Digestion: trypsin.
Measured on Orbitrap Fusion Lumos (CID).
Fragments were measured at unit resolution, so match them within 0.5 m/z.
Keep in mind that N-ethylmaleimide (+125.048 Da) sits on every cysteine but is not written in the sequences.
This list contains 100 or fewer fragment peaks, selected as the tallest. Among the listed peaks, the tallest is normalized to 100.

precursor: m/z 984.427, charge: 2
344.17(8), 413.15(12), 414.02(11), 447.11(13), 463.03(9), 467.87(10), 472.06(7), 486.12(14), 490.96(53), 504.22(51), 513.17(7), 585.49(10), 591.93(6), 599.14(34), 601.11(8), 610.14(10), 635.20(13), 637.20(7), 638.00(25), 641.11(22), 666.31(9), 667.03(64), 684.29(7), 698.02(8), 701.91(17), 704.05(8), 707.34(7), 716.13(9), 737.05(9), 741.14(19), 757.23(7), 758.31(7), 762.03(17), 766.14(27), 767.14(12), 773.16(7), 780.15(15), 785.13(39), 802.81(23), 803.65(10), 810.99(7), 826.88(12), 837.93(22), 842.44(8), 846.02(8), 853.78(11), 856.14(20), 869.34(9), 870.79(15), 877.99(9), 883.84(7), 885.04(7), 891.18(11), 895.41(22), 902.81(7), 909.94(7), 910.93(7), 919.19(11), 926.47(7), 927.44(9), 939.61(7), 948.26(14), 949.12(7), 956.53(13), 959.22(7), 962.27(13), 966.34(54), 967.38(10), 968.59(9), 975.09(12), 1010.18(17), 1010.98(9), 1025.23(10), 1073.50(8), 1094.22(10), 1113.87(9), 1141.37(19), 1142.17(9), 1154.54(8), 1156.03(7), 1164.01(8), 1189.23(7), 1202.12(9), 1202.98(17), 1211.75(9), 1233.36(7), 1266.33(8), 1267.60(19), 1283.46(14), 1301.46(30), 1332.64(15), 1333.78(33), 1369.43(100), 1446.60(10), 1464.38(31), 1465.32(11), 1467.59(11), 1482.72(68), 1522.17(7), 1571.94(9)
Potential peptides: {"AGDEIICMDEVYGGTNR": "99%"}
Modifications: only the fixed ones; Share of listed intensity explained: 37%; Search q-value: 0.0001; Taxon: Mus musculus; Stretches of unproven order: A1-I5, G14-R17
Peak labels: 447.11 y4, 486.12 b5, 504.22 y5, 599.14 b6, 667.03 y6, 766.14 y7, 767.14 y7 M+1, 895.41 y8, 1010.18 y9, 1010.98 y9 M+1, 1073.50 b9, 1141.37 y10, 1142.17 y10 M+1, 1283.46 b11-H2O, 1301.46 b11, 1369.43 y11, 1446.60 b12-H2O, 1464.38 b12, 1465.32 b12 M+1, 1482.72 y12